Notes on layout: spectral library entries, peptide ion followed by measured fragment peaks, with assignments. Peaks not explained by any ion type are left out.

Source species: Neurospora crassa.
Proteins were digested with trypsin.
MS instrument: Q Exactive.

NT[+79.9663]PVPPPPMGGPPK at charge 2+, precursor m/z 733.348
{129.10, 22} y1-H2O
{130.09, 7} y1-NH3
{147.11, 17} y1
{198.09, 28} b2-H3PO4
{244.17, 9} y2
{252.13, 9} GPP internal
{295.14, 27} b3-H3PO4
{296.07, 23} b2
{341.22, 17} y3
{390.71, 15} y8 2+
{394.21, 24} b4-H3PO4
{439.23, 23} y9 2+
{487.76, 41} y10 2+
{683.36, 12} y7
{685.36, 13} b7-H3PO4
{780.41, 71} y8
{877.46, 41} y9
{974.51, 100} y10
Confidence: secure

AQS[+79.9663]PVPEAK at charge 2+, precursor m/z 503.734
{101.07, 8} imm Q
{129.10, 45} y1-H2O
{130.09, 14} y1-NH3
{147.11, 21} y1
{183.08, 32} b2-NH3
{200.10, 26} b2
{218.15, 49} y2
{269.12, 12} b3-H3PO4
{329.18, 8} y3-H2O
{355.20, 6} y7-H3PO4 2+
{444.24, 100} y4
{640.37, 13} y6
{709.39, 12} y7-H3PO4
Confidence: secure

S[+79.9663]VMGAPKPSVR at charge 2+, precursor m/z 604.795
{104.05, 37} imm M
{112.09, 23} imm R-NH3
{157.10, 7} PS-CO internal
{158.09, 21} y1-NH3
{167.08, 24} PS-H2O internal
{169.10, 35} b2-H3PO4
{175.12, 88} y1
{185.09, 17} PS internal
{226.15, 28} PK internal
{260.11, 7} MGA internal
{267.07, 7} b2
{300.14, 30} b3-H3PO4
{342.21, 13} y6 2+
{357.16, 38} b4-H3PO4
{406.24, 22} y8 2+
{428.20, 7} b5-H3PO4
{458.27, 40} y4
{471.76, 19} y9 2+
{555.81, 44} precursor-H3PO4 2+
{683.42, 100} y6
{754.45, 19} y7
{811.48, 53} y8
{942.52, 20} y9
Confidence: secure